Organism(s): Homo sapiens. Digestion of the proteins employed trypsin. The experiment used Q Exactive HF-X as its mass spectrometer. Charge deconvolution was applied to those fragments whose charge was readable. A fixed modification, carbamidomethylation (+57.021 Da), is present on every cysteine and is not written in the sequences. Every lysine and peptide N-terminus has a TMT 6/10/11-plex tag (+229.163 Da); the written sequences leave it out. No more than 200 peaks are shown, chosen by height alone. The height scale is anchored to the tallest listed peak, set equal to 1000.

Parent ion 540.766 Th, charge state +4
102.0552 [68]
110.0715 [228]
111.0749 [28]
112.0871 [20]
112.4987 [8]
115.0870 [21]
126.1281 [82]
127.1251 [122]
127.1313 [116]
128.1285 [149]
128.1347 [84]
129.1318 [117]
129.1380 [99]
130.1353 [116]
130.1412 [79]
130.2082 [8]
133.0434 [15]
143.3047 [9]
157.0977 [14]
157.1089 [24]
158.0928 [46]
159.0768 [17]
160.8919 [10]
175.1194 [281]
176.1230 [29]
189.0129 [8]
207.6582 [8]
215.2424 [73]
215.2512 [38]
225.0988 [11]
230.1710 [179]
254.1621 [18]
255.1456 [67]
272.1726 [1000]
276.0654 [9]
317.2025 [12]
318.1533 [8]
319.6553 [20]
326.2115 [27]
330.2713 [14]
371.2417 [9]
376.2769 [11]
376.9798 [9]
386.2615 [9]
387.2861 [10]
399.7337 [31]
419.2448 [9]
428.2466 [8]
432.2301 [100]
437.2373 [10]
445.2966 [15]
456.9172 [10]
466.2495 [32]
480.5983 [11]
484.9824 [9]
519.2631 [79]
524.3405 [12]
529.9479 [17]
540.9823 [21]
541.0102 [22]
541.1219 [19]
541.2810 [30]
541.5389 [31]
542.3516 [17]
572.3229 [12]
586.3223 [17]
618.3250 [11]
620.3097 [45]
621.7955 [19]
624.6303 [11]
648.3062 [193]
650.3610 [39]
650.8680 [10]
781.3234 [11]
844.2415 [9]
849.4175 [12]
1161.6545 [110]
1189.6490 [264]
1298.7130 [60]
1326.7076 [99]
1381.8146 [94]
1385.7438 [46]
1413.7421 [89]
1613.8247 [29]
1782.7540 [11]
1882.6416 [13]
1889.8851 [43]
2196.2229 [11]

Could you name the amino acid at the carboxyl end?
R, arginine.

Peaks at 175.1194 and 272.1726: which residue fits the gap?
gap=97.0532; residue=proline (P); residue mass=97.0528

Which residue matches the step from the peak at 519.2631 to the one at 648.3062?
The two peaks differ by 129.0431; this matches glutamate (E), residue mass 129.0426.

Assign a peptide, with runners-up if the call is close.
SDSEPSKHSAECDPR, probability 99%

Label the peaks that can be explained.
175.12 [y_1], 272.17 [y_2], 317.20 [b_1], 432.23 [b_2], 519.26 [b_3], 648.31 [b_4], 1189.65 [b_7], 1326.71 [b_8], 1413.74 [b_9], 1613.82 [b_11], 157.11 [y_1-H2O], 158.09 [y_1-NH3], 254.16 [y_2-H2O], 255.15 [y_2-NH3], 586.32 [b_7-H2O++], 620.31 [a_4], 1161.65 [a_7], 1298.71 [a_8], 1385.74 [a_9], 159.08 [internal-SA], 225.10 [internal-HS], 276.07 [internal-CD], 445.30 [internal-SK], 524.34 [internal-PSK-H2O], 542.35 [internal-PSK], 102.06 [Imm-E], 110.07 [Imm-H], 112.09 [Imm-R-NH3], 133.04 [Imm-C(cam)], 230.17 [intact tag], 126.13 [tag reporter], 127.13 [tag reporter], 127.13 [tag reporter], 128.13 [tag reporter], 128.13 [tag reporter], 129.13 [tag reporter], 129.14 [tag reporter], 130.14 [tag reporter], 130.14 [tag reporter], 111.07 [Imm-H M+1], 176.12 [y_1 M+1]

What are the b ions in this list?
b1, b2, b3, b4, b7, b8, b9 and b11.

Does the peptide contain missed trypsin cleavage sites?
1 altogether: after K7.

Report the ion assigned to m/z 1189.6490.
At m/z 1189.6490: b_7, corresponding to the first 7 residues (SDSEPSK), charge 1+.